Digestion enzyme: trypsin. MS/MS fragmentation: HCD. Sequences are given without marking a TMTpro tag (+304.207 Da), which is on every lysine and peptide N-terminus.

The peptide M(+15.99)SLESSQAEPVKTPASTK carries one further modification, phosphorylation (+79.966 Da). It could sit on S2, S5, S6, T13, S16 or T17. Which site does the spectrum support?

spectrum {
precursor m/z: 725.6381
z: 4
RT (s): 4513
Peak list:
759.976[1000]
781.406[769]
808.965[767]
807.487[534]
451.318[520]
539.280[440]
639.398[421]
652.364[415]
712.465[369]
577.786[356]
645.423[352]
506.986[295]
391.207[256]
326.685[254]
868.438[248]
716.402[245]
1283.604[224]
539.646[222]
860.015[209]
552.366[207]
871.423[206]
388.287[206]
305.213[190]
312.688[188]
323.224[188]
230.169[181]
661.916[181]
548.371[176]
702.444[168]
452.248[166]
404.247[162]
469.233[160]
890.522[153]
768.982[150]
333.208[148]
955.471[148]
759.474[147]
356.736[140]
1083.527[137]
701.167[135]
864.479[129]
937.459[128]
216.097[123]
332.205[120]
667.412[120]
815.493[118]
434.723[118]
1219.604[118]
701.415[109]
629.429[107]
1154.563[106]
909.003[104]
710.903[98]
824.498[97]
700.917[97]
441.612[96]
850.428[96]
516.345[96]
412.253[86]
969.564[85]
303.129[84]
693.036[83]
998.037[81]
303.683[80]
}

T13 carries the modification: M(+15.99)SLESSQAEPVKT(+79.97)PASTK. The site that agrees with y5²⁺ at 404.247, y3 at 639.398 and y5 at 807.487 is T13 and not S16. y2 at 552.366, y3 at 639.398 and y5 at 807.487 can be explained by T13 but not by T17. Putting the modification on T13 matches y9³⁺ at 539.646, y9²⁺ at 808.965 and b9 at 1283.604; putting it on S6 does not.

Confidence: 0.99
Interpreted peaks:
m/z 451.32: y1
m/z 552.37: y2
m/z 639.40: y3
m/z 807.49: y5
m/z 404.25: y5²⁺
m/z 710.90: y7²⁺
m/z 808.97: y9²⁺
m/z 539.65: y9³⁺
m/z 909.00: y11²⁺
m/z 452.25: b1
m/z 539.28: b2
m/z 652.36: b3
m/z 781.41: b4
m/z 868.44: b5
m/z 955.47: b6
m/z 1083.53: b7
m/z 1154.56: b8
m/z 1283.60: b9
m/z 890.52: y6-H3PO4
m/z 661.92: y7-H3PO4²⁺
m/z 759.98: y9-H3PO4²⁺
m/z 824.50: y10-H3PO4²⁺
m/z 864.48: y10-H2O²⁺
m/z 860.02: y11-H3PO4²⁺
m/z 850.43: b5-H2O
m/z 937.46: b6-H2O
m/z 1219.60: b9-CH4SO
m/z 998.04: b13-H3PO4²⁺
m/z 216.10: SQ internal
m/z 303.13: SSQ internal
m/z 629.43: PVK internal
m/z 305.21: tag ion